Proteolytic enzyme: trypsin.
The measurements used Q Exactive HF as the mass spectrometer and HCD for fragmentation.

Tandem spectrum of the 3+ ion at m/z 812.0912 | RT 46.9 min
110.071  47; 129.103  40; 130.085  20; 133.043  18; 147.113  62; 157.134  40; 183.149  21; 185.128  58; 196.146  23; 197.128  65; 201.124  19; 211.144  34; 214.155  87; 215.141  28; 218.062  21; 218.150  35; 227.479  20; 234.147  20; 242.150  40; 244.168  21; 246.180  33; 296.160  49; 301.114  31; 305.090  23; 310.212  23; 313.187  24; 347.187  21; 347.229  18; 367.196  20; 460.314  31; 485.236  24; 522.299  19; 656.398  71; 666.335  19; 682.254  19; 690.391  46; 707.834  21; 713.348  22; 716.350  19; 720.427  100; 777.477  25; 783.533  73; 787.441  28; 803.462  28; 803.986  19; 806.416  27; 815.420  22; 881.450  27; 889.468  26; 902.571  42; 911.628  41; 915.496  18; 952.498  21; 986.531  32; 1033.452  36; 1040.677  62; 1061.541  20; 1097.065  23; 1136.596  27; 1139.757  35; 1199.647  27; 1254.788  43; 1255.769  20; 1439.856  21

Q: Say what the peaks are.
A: [(147.113, "y1"), (218.150, "y2"), (656.398, "y6"), (787.441, "y7"), (915.496, "y8"), (986.531, "y9"), (1199.647, "y11"), (889.468, "y16++"), (1061.541, "y19++"), (1097.065, "y20++"), (242.150, "b2"), (313.187, "b3"), (129.103, "y1-H2O"), (130.085, "y1-NH3"), (201.124, "y2-NH3"), (296.160, "b3-NH3"), (367.196, "b4-NH3"), (881.450, "b8-H2O"), (952.498, "b9-H2O"), (666.335, "b12-H2O++"), (716.350, "b13-NH3++"), (815.420, "b15-H2O++"), (214.155, "a2"), (806.416, "prec-NH3+++"), (310.212, "internal PLV"), (110.071, "imm. H"), (133.043, "imm. C(cam)")]

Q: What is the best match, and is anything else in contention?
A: QLAAC[Carbamidomethyl]ILEAHQNVAQMPLVEAK
Posterior probability: 99%

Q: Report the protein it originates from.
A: FERM domain containing kindlin 1 (FERMT1, A0A3Q1MW48), residues 567 to 588.